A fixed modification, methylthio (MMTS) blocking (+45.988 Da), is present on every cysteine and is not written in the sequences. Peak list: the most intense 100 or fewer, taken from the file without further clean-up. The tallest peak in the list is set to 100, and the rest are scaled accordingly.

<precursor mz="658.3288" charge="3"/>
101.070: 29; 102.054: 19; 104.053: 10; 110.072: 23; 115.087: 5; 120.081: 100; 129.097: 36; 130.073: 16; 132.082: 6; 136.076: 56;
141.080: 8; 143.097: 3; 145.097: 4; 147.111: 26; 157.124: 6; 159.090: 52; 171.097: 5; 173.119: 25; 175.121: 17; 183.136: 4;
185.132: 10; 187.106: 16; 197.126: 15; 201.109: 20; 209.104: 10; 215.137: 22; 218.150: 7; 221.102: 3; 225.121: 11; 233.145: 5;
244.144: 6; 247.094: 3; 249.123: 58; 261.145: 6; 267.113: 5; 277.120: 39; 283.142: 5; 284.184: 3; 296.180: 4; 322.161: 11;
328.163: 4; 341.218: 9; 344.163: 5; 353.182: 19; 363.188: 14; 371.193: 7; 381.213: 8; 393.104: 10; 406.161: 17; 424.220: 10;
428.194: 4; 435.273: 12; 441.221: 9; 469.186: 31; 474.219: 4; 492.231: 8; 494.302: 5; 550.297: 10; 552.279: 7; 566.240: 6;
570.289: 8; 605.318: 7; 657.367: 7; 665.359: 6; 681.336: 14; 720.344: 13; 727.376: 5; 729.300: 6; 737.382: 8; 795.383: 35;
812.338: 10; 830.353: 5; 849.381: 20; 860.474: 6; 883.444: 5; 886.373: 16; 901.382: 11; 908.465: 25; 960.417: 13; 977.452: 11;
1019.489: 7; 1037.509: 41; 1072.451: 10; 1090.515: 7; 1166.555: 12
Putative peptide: ELQAQIAELQEDLESEK
Probability: 99%
Close rivals: nothing close
Modifications: none; Monoisotopic mass: 1971.9637 Da; Explained intensity: 23%; Cleavages seen: 10 of 16; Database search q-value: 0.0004
Interpreted peaks:
147.111  y1
363.188  y3
492.231  y4
605.318  y5
720.344  y6
849.381  y7
977.452  y8
1090.515  y9
371.193  b3
570.289  b5
883.444  b8
474.219  y4-18
960.417  y8-17
225.121  b2-18
353.182  b3-18
424.220  b4-18
552.279  b5-18
665.359  b6-18
737.382  b7-17
102.054  a1
215.137  a2
328.163  internal-QAQ
101.070  Q immonium
Likely co-fragmented peptide: FEELNMDLFR, charge 2, m/z 657.31; its peaks: y1 175.121, b2 277.120, b3 406.161, y3 435.273, y4 550.297, y5 681.336, y6 795.383, y7 908.465, y8 1037.509, y9 1166.555

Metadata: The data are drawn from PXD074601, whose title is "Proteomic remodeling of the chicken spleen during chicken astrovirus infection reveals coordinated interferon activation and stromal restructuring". Taxon: Gallus gallus. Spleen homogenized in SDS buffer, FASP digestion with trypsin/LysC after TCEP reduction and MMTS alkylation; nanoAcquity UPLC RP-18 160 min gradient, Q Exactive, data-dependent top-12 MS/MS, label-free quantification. Recorded for this sample: strain: specific-pathogen-free White Leghorn; material: spleen; time: 4 days post-infection. Protease: trypsin. Spectra were acquired on Q Exactive.